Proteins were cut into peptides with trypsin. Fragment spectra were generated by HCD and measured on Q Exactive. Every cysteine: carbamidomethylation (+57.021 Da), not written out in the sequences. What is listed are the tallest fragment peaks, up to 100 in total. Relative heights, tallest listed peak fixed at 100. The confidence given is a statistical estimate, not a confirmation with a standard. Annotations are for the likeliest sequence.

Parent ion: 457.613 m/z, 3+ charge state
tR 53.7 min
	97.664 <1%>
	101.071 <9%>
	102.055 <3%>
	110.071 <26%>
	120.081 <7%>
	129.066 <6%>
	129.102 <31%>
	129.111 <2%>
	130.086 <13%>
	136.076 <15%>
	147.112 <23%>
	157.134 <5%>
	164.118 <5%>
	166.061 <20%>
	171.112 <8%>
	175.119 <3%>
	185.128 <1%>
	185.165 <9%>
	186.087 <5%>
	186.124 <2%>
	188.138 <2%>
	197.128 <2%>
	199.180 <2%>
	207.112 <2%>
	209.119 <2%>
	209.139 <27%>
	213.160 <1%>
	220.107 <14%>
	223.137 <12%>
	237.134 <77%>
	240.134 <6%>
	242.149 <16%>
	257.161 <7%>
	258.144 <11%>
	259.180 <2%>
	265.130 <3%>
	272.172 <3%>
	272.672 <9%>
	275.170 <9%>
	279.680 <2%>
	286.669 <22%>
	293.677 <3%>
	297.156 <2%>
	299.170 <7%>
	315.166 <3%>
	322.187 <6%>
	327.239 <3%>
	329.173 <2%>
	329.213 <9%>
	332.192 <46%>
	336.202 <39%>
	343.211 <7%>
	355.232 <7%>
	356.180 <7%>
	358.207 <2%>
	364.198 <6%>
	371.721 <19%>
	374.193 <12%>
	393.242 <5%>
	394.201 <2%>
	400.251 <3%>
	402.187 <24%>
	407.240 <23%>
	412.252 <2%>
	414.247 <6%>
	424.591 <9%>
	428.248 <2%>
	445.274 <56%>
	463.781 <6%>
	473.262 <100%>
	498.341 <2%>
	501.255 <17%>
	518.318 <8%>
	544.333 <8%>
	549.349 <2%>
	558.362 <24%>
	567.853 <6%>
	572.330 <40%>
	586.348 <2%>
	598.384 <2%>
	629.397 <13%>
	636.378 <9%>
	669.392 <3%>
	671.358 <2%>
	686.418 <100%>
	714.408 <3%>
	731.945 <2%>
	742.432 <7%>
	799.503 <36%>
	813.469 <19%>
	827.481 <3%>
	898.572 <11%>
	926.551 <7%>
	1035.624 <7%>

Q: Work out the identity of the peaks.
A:
- 147.112: y1+ +K
- 275.170: y2+ +Q
- 332.192: y3+ +G
- 445.274: y4+ +L
- 558.362: y5+ +L
- 279.680: y5++
- 629.397: y6+ +A
- 686.418: y7+ +G
- 799.503: y8+ +L
- 400.251: y8++
- 898.572: y9+ +V
- 1035.624: y10+ +H
- 518.318: y10++
- 567.853: y11++ +V
- 636.378: y12++ +H
- 424.591: y12+++
- 237.134: b2+ +VH
- 336.202: b3+ +V
- 473.262: b4+ +H
- 572.330: b5+ +V
- 286.669: b5++
- 343.211: b6++ +L
- 742.432: b7+ +G
- 371.721: b7++
- 813.469: b8+ +A
- 407.240: b8++
- 926.551: b9+ +L
- 463.781: b9++
- 129.102: y1-H2O+
- 130.086: y1-NH3+
- 257.161: y2-H2O+
- 258.144: y2-NH3+
- 315.166: y3-NH3+
- 428.248: y4-NH3+
- 669.392: y7-NH3+
- 209.139: a2+
- 544.333: a5+
- 129.066: GA internal
- 157.134: AL-CO internal
- 171.112: LG internal
- 185.128: AL internal
- 185.165: VL-CO internal
- 186.087: GQ internal
- 213.160: VL internal
- 242.149: LGA internal
- 299.170: LGQ internal
- 355.232: LGAL internal
- 374.193: HVH internal
- 412.252: LLGQ internal
- 101.071: imm. Q
- 110.071: imm. H

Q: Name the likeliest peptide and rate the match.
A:
1. VHVHVLGALLGQK (99%)